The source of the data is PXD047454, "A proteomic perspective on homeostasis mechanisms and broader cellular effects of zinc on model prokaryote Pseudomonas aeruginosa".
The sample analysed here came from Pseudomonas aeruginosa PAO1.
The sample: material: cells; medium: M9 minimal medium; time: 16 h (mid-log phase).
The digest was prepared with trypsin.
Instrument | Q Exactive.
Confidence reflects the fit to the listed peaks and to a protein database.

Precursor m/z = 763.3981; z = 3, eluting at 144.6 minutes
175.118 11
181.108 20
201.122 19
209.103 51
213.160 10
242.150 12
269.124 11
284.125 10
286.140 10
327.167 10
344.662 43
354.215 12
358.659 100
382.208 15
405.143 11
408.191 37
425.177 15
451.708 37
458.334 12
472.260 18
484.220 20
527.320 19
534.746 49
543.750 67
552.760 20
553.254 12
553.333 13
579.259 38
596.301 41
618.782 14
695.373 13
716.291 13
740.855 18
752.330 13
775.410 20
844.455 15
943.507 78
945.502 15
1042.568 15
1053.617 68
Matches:
  HASEPGHVSTTMPGNIVDVLVK, 90%
Mods: none
Monoisotopic mass: 2287.1631 Da
Explained intensity: 57%
Backbone bonds with an ion: 10 of 21
Species: Pseudomonas aeruginosa
Observed mass: 2287.172 Da
Fragment assignments: {"a(2)": 181.108, "b(2)": 209.103, "int. IV": 213.160, "int. PGN": 269.124, "int. EPG": 284.125, "b(7)^2": 358.659, "int. PGNI": 382.208, "b(8)^2": 408.191, "b(4)": 425.177, "b(9)^2": 451.708, "y(4)": 458.334, "y(10)^2": 527.320, "b(11)-H2O^2": 543.750, "b(11)^2": 552.760, "b(6)": 579.259, "int. PGNIVD": 596.301, "b(15)^2": 752.330, "y(10)": 1053.617}